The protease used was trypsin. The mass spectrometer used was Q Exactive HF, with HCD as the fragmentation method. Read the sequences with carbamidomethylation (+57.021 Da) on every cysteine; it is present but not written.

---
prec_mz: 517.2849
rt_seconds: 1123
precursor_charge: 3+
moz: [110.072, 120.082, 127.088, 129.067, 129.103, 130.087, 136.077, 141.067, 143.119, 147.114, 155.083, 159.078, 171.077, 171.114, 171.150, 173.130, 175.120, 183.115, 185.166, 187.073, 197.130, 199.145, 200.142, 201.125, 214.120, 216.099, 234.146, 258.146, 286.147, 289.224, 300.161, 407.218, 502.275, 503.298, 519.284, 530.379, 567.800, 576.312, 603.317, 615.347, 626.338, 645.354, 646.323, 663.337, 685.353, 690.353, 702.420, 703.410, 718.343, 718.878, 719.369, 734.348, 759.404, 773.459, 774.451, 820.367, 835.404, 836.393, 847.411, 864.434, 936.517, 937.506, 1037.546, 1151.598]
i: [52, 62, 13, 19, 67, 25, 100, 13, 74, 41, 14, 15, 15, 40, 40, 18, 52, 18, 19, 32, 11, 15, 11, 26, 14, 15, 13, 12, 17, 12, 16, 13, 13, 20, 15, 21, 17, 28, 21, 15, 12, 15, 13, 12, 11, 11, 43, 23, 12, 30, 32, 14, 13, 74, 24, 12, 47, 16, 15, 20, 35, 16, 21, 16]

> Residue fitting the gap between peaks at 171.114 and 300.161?
A gap of 129.047 fits glutamate (E), residue mass 129.043.

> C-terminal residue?
Lysine, written K.

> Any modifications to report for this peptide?
Yes, modified as follows: methylation on K13.

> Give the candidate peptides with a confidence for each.
  LGEVNTYAGDLQK(me)K [0.90]

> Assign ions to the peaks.
129.103 → y1-H2O
130.087 → y1-NH3
136.077 → immonium Y
143.119 → a2
147.114 → y1
171.114 → b2
289.224 → y2
300.161 → b3
519.284 → y9^2
530.379 → y4
567.800 → y10-NH3^2
576.312 → y10^2
690.353 → y12^2
702.420 → y6
718.878 → y13^2
773.459 → y7
936.517 → y8
1037.546 → y9
1151.598 → y10

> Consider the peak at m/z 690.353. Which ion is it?
The peak at m/z 690.353 comes from y12^2, that is, the last 12 residues (EVNTYAGDLQKK), charge 2+.

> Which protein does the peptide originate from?
Apolipoprotein A-IV (APOA4, P06727), residues 66 to 79.

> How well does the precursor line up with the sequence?
Against the calculated m/z of 517.2789, the error is +11.7 ppm.